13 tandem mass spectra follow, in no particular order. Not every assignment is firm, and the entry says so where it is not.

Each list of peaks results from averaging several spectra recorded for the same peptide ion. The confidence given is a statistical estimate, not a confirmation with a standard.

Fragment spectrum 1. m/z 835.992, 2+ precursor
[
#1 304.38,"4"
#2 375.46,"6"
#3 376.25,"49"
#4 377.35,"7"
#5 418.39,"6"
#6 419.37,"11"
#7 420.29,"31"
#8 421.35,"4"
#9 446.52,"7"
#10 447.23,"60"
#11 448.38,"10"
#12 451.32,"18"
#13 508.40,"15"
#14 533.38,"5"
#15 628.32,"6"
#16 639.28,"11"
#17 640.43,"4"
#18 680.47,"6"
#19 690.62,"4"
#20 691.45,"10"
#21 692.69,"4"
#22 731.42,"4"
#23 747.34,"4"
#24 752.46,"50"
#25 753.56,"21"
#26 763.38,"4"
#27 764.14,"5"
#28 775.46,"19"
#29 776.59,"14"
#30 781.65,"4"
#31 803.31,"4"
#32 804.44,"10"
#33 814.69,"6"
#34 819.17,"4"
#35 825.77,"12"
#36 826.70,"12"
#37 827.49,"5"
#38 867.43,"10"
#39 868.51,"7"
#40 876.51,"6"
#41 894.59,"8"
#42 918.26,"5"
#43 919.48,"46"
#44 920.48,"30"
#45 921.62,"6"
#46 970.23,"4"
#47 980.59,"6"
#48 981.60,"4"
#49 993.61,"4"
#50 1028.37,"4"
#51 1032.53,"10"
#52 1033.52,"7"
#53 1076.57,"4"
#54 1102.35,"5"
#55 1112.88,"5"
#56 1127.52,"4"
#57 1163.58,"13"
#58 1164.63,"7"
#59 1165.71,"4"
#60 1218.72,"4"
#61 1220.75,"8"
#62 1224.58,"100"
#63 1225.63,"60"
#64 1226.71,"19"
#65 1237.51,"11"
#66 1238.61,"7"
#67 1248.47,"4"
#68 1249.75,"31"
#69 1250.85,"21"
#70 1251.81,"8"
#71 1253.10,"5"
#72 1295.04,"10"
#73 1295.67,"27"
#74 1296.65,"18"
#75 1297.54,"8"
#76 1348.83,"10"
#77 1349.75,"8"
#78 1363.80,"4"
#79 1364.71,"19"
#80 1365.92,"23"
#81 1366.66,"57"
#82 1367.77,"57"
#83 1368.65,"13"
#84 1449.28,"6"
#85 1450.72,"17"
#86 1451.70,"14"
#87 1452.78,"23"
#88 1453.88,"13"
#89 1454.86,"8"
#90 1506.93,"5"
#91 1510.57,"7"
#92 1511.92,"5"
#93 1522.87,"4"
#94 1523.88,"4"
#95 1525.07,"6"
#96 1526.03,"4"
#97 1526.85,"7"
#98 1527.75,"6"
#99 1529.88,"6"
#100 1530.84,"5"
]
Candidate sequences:
1. (+304.21)-AAPFLDIMGK(+304.21) [secure, 99%]
Interpreted peaks:
- y8, 1224.58
- b2, 447.23
- y8+i, 1225.63
- y4, 752.46
- b1, 376.25
- b6, 919.48
- b6+i, 920.48
- y9, 1295.67
- y4+i, 753.56
- y1, 451.32
- y9+i, 1296.65
- y2, 508.40
- b8, 1163.58
- a2, 419.37
- y3, 639.28
- y5, 867.43
- b7, 1032.53
- b5, 804.44
- b4, 691.45
- b2+i, 448.38
- b9, 1220.75
- b8+i, 1164.63
- y5+i, 868.51
- b7+i, 1033.52
- b1+i, 377.35
- y6, 980.59
- y3+i, 640.43
- y6+i, 981.60

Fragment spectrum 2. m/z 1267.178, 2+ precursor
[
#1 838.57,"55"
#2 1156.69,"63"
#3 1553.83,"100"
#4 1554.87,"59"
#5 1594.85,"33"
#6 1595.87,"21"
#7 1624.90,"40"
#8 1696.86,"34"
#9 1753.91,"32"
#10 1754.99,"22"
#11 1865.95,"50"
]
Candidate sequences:
1. (+304.21)-SIYGLTTDEAVVAEEEAK(+304.21) [probable, 90%]
Interpreted peaks:
- b12, 1553.83
- b12+i, 1554.87
- b5, 838.57
- y15, 1865.95
- b13, 1624.90
- y12, 1594.85
- b14, 1753.91
- b14+i, 1754.99
- y12+i, 1595.87

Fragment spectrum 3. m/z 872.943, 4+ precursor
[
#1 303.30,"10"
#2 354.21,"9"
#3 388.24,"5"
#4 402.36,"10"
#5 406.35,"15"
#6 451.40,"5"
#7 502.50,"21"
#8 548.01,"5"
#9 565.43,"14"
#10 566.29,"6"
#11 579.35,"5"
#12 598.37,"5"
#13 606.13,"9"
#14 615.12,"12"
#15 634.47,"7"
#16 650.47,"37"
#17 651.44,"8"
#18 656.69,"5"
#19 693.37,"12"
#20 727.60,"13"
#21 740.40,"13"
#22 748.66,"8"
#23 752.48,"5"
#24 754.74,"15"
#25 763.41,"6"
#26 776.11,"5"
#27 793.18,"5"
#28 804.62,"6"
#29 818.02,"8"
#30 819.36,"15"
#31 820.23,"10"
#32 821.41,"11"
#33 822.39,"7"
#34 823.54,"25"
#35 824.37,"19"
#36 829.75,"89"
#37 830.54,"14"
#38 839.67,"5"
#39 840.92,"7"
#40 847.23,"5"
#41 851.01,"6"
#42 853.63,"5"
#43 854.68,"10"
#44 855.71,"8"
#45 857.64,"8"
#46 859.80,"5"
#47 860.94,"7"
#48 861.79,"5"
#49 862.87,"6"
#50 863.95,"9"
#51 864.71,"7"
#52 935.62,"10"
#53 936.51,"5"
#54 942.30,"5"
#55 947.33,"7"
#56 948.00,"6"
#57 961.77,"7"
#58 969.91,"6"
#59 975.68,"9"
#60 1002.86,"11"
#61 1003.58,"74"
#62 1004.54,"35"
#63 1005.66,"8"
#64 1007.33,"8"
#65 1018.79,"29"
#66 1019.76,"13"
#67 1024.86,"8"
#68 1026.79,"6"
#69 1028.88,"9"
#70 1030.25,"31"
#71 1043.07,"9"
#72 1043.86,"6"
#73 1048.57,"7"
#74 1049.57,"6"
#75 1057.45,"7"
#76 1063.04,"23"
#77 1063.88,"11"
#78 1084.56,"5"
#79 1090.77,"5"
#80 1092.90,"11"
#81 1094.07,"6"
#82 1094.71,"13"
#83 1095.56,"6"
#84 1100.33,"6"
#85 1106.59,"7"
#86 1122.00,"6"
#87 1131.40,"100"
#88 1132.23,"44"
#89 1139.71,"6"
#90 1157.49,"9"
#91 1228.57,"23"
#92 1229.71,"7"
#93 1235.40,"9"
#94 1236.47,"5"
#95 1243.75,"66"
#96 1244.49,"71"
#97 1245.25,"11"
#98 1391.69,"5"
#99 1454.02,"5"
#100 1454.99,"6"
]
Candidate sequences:
1. (+304.21)-TPFPQQPQPQPPQYLQSQSDAQQYVQR [secure, 99%]
Interpreted peaks:
- y19(2+), 1131.40
- b6, 1003.58
- y21(2+), 1243.75
- b3, 650.47
- b6+i, 1004.54
- y17(2+), 1018.79
- b6(2+), 502.50
- b1, 406.35
- y4, 565.43
- y9, 1094.71
- y5, 693.37
- y6, 821.41
- y2, 303.30
- y3, 402.36
- a6, 975.68
- b3+i, 651.44
- y6+i, 822.39
- b15(2+), 1026.79
- y9+i, 1095.56
- y4+i, 566.29
- b16(2+), 1090.77

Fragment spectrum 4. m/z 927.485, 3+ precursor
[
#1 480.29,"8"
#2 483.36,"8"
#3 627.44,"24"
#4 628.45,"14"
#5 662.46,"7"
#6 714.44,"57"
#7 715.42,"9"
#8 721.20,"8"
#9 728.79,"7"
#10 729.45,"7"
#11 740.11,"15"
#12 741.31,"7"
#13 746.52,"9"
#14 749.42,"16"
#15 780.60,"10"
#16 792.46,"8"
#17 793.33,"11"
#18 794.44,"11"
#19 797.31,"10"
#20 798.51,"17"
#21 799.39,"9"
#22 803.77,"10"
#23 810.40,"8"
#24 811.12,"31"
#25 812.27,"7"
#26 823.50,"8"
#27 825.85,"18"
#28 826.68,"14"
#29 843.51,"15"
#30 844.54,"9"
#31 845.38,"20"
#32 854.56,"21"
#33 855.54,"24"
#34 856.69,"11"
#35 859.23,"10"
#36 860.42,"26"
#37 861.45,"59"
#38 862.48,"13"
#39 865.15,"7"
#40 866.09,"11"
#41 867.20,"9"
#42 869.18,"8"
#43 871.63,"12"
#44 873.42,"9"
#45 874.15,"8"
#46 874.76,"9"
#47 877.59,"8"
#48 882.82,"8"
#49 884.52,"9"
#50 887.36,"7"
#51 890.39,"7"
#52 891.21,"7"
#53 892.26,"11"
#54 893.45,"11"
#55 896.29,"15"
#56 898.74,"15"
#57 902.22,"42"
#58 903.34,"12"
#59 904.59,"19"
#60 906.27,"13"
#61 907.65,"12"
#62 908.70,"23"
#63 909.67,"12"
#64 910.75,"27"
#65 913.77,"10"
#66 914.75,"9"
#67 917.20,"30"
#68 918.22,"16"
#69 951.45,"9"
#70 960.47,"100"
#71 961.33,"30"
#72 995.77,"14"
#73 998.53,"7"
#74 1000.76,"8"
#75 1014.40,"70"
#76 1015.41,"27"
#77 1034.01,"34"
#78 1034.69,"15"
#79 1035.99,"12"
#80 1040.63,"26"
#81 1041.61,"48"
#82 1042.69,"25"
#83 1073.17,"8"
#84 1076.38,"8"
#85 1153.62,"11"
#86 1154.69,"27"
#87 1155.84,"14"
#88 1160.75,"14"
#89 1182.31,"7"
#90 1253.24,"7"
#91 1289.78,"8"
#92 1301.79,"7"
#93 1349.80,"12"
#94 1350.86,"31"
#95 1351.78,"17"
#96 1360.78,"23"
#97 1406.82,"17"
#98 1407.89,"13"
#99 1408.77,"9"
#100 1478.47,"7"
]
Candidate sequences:
1. (+304.21)-GVEVTN(+0.98)GVVEAPYSIVFPQAENR [secure, 99%]
Interpreted peaks:
- y8, 960.47
- y7, 861.45
- y6, 714.44
- b15-H2O(2+), 902.22
- b17(2+), 1034.01
- y14(2+) or b13(2+), 811.12
- y8+i, 961.33
- y15(2+), 860.42
- b11, 1360.78
- b14(2+), 854.56
- y7+i, 862.48
- y13(2+), 746.52
- y6+i, 715.42
- b10, 1289.78
- a6, 877.59
- b20(2+), 1182.31
- y11(2+), 662.46
- b12(2+), 729.45

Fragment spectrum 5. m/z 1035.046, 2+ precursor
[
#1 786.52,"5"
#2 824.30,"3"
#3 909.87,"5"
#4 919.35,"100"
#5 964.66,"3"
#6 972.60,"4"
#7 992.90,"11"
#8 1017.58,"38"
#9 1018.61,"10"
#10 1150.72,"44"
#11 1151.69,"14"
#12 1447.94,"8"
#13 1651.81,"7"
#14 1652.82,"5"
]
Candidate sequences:
1. (+304.21)-IVLDGYNAPVTAGNFVD [uncertain, 60%]
Interpreted peaks:
- y9, 919.35
- b8, 1150.72
- b8+i, 1151.69
- b11, 1447.94
- y16, 1651.81
- y16+i, 1652.82
- y10-H2O, 972.60

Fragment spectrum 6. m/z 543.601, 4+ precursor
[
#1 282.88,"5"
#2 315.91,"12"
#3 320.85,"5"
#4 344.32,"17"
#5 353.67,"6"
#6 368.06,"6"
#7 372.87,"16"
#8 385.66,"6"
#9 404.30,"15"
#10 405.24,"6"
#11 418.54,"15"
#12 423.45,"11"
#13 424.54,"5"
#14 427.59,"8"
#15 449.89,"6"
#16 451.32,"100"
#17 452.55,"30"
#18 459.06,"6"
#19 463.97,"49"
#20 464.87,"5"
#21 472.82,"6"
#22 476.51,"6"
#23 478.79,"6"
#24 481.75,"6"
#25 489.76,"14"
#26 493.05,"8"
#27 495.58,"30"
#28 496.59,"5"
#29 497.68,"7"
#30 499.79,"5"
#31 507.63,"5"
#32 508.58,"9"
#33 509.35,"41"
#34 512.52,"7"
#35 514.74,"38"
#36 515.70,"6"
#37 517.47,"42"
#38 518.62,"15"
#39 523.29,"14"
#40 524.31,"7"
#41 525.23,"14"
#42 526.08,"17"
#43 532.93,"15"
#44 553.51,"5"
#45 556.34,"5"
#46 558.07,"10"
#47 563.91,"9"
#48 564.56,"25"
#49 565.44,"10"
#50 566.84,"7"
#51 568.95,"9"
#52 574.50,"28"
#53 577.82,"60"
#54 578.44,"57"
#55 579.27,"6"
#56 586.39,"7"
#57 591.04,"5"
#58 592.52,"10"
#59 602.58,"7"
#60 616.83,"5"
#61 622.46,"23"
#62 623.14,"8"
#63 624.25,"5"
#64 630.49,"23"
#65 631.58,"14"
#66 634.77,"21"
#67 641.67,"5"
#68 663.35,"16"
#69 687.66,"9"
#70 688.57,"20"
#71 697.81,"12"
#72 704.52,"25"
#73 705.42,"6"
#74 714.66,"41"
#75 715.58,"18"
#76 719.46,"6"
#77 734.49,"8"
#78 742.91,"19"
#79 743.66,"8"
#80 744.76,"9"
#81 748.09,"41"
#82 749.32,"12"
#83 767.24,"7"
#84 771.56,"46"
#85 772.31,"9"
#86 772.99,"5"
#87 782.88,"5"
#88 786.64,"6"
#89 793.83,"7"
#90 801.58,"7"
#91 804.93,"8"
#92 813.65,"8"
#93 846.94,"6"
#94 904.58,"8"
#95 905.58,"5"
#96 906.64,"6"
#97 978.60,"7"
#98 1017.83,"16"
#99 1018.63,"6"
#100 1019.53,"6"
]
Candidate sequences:
1. (+304.21)-VLLGGC(+57.02)IPPLLGLLK(+304.21) [secure, 99%]
Interpreted peaks:
- y1, 451.32
- y8(2+), 577.82
- y12(2+), 771.56
- b2, 517.47
- b12(2+), 748.09
- y10(2+), 714.66
- b7(2+), 509.35
- y2, 564.56
- b3, 630.49
- y9(2+), 634.77
- y11(2+), 742.91
- b7, 1017.83
- b10(2+), 663.35
- b2+i, 518.62
- b1, 404.30
- b8(2+), 558.07
- y2+i, 565.44
- b5, 744.76
- b4, 687.66
- b13(2+), 804.93
- b6, 904.58
- y4, 734.49
- a3, 602.58
- b7+i, 1018.63
- b6+i, 905.58

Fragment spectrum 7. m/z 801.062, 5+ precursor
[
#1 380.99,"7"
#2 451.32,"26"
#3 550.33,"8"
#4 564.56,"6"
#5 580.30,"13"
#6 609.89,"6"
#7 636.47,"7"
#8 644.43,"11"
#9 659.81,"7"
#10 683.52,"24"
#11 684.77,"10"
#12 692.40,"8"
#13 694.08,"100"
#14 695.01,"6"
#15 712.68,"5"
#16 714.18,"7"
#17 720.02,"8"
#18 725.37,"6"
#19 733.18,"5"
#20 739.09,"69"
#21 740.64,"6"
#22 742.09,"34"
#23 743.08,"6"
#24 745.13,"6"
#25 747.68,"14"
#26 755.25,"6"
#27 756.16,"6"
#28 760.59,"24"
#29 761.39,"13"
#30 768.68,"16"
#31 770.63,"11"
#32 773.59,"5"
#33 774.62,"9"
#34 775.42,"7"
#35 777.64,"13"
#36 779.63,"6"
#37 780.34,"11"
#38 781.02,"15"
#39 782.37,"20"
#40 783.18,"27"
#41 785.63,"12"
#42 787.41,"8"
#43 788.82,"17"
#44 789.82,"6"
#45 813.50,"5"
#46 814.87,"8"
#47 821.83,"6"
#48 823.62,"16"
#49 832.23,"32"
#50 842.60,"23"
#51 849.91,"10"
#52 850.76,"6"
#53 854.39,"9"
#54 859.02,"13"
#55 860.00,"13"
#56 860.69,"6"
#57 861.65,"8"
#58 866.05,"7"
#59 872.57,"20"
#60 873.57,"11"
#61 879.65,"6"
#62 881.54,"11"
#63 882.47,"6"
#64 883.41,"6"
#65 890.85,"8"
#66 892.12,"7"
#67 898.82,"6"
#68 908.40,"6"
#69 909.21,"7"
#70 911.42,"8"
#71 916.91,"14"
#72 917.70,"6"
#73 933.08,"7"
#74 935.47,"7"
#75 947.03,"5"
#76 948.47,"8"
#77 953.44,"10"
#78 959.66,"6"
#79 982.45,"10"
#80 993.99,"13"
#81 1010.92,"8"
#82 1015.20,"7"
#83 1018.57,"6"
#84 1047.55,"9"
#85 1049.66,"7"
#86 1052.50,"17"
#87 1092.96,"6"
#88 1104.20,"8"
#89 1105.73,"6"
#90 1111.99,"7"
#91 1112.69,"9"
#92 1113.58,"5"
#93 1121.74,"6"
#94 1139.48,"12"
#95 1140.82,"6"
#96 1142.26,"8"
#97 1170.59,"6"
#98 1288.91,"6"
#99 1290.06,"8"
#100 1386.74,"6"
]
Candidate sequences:
1. (+304.21)-IVNTLNEAQVPSQDVVEVVVSPPYVFLPLVK(+304.21) [probable, 90%]
Interpreted peaks:
- b10(2+), 694.08
- y10(2+), 739.09
- y12(2+), 832.23
- y1, 451.32
- y4, 760.59
- y4+i, 761.39
- y13(2+), 881.54
- y2, 550.33
- b6, 959.66
- b10, 1386.74

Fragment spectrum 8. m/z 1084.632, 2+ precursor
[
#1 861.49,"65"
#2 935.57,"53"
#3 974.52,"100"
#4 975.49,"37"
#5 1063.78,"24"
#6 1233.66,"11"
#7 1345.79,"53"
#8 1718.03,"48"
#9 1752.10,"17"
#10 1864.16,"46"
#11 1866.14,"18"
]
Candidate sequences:
1. (+304.21)-LGEWALLEQPYIK(+304.21) [probable, 90%]
Interpreted peaks:
- b6, 974.52
- b5, 861.49
- y5-NH3, 935.57
- b12, 1718.03
- b6+i, 975.49
- y6-H2O, 1063.78

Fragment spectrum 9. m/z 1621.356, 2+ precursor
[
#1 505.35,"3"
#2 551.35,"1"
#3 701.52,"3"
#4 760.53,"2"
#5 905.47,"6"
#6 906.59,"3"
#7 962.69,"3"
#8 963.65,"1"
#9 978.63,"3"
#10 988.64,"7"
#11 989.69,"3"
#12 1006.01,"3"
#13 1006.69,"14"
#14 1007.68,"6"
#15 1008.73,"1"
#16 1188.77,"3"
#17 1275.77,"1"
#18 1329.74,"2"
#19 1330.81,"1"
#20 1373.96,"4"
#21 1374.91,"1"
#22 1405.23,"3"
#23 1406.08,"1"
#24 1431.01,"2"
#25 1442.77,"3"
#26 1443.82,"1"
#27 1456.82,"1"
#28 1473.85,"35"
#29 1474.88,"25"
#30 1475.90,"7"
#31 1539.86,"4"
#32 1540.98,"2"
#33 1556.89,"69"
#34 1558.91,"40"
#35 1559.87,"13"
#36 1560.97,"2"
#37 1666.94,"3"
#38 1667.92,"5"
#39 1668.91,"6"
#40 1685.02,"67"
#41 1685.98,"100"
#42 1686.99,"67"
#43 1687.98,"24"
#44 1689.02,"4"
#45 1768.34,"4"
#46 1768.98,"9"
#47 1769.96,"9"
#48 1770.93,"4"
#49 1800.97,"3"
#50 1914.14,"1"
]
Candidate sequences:
1. (+304.21)-EAPVGFTPPQLDPN(+0.98)TPSPIFAGSTGGLLR [probable, 90%]
Interpreted peaks:
- y17, 1685.98
- b12, 1556.89
- y17+i, 1686.99
- y15, 1473.85
- y15+i, 1474.88
- b7, 1006.69
- b14, 1768.98
- b14+i, 1769.96
- b7-H2O, 988.64
- b6, 905.47
- y17-NH3, 1668.91
- b7+i, 1007.68
- y17-H2O, 1667.92
- b12-NH3, 1539.86
- b2, 505.35
- b4, 701.52
- y18, 1800.97
- y12, 1188.77
- b7-H2O+i, 989.69
- b6+i, 906.59
- b12-NH3+i, 1540.98
- y8, 760.53
- y13, 1275.77
- y15-NH3, 1456.82

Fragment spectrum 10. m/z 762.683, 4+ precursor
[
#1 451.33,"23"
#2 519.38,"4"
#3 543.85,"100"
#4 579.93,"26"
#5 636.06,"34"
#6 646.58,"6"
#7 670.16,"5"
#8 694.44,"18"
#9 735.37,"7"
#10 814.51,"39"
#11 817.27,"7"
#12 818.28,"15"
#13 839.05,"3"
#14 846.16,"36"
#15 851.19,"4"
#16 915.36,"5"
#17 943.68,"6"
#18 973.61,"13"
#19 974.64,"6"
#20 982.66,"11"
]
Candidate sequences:
1. (+304.21)-DVILNNLALSDVELQDLIAGADK(+304.21) [uncertain, 60%]
Interpreted peaks:
- b7(2+), 543.85
- y13(2+), 846.16
- b9(2+), 636.06
- y1, 451.33
- y4, 694.44
- b6, 973.61
- b2, 519.38
- b13(2+), 851.19

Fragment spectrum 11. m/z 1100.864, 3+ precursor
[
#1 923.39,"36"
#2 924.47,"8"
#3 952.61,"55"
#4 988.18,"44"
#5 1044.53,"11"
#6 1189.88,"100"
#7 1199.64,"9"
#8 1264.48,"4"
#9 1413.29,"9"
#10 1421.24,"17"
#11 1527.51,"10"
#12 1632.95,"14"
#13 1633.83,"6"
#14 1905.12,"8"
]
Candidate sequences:
1. (+304.21)-GFGFVTMSSVSEVEAAAQQFNGYELDGR [uncertain, 60%]
Interpreted peaks:
- b20(2+), 1189.88
- b16(2+), 952.61
- b17(2+), 988.18
- y8, 923.39
- b24(2+), 1421.24
- b13, 1632.95
- b7, 1044.53
- y8+i, 924.47
- b13+i, 1633.83

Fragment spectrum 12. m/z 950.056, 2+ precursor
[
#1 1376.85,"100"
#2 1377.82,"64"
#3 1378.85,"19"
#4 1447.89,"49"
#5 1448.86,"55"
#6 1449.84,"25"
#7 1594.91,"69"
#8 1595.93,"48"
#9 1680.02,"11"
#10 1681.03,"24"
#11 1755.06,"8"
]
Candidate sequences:
1. (+304.21)-FAPTTSPLSIEK(+304.21) [probable, 90%]
Interpreted peaks:
- y10, 1376.85
- y10+i, 1377.82
- b11, 1448.86
- y11, 1447.89
- b11+i, 1449.84

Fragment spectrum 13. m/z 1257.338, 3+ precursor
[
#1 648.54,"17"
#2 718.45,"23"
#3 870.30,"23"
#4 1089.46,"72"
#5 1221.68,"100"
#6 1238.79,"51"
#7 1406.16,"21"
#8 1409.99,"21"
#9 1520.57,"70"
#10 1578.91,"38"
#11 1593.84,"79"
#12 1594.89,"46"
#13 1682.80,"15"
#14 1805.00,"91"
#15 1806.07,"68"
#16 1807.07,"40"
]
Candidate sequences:
1. (+304.21)-TLQALQYVQENPDEVC(+57.02)PAGWK(+304.21)PGEK(+304.21) [probable, 90%]
Interpreted peaks:
- b8, 1221.68
- b13, 1805.00
- y14(2+), 1089.46
- b13+i, 1806.07
- b4, 718.45
- y7, 1409.99
- y19(2+), 1406.16
- y24(2+), 1682.80

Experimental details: The sample was prepared from Arabidopsis thaliana. Fragmentation method: CID. Expect fragment mass errors of up to 0.5 m/z.